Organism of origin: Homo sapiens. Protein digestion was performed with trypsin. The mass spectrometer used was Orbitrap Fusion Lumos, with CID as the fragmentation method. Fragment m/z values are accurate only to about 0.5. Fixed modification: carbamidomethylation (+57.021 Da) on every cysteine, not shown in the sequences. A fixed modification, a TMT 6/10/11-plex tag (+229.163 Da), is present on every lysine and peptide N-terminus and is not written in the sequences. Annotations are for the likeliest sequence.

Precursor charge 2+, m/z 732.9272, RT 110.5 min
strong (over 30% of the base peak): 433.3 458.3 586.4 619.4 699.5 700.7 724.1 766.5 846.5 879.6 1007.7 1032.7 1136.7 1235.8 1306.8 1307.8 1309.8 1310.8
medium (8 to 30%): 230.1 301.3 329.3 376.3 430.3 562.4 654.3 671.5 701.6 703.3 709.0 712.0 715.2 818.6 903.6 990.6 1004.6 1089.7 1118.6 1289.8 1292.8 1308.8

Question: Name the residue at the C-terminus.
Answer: K (lysine).

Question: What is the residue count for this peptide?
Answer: It has 9 residues.

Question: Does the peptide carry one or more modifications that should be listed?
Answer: None.

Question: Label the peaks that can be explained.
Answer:
301.3,a1 or y4-H2O(2+)
329.3,b1
376.3,y1
430.3,a2
433.3,y2
458.3,b2
562.4,y3
586.4,b3
619.4,y4
671.5,a4
699.5,b4
724.1,precursor-H2O(2+)
766.5,y5
818.6,a5
846.5,b5
879.6,y6
903.6,b6
990.6,y7-NH3
1004.6,a7
1007.7,y7
1032.7,b7
1089.7,b8
1118.6,y8-H2O
1136.7,y8

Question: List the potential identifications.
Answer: VEQLFGEGK
P(correct): 99%